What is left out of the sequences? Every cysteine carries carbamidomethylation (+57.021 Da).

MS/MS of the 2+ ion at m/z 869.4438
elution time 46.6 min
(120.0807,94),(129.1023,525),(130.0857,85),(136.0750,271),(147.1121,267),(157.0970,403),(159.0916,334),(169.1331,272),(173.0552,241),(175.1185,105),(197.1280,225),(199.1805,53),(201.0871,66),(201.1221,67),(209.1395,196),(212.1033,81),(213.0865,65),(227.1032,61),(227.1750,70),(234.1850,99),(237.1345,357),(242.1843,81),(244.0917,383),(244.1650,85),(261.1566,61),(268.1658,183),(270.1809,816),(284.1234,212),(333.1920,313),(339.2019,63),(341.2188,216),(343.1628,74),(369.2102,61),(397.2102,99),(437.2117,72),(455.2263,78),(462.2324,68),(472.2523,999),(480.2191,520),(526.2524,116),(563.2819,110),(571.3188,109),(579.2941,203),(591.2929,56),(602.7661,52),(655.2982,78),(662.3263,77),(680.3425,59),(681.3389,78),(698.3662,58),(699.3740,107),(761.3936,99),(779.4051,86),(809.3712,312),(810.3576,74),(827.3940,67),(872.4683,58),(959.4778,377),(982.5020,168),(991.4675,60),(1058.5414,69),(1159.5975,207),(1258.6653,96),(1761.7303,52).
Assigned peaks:
147.1121  y1
333.1920  y2
462.2324  y3
563.2819  y4
959.4778  y8
1058.5414  y9
1159.5975  y10
1258.6653  y11
698.3662  y12++
173.0552  b1
244.0917  b2
343.1628  b3
480.2191  b4
579.2941  b5
680.3425  b6
779.4051  b7
991.4675  b9
129.1023  y1-H2O
130.0857  y1-NH3
662.3263  b6-H2O
761.3936  b7-H2O
284.1234  PDA internal
397.2102  PDAI internal
159.0916  immonium W
Peptide matches:
#1 (carb)-EAVHVTVPDAITEWK (prob. 99%)
Mods: carbamylation on the N-terminus
Calculated mass: 1736.8733 Da
Explained intensity: 41%
Protein match: Alpha-2-macroglobulin-like protein 1 (A2ML1, A8K2U0)
Observed mass: 1736.873 Da

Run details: Organism of origin: Homo sapiens. The sample: material: lung tissue; clinical group: lung squamous cell carcinoma tumor; method: label-free LC-MS/MS, Q Exactive, basic reversed-phase fractionation; fraction: bRPLC fraction 04. The peptides result from digestion with trypsin. Fragmentation = HCD.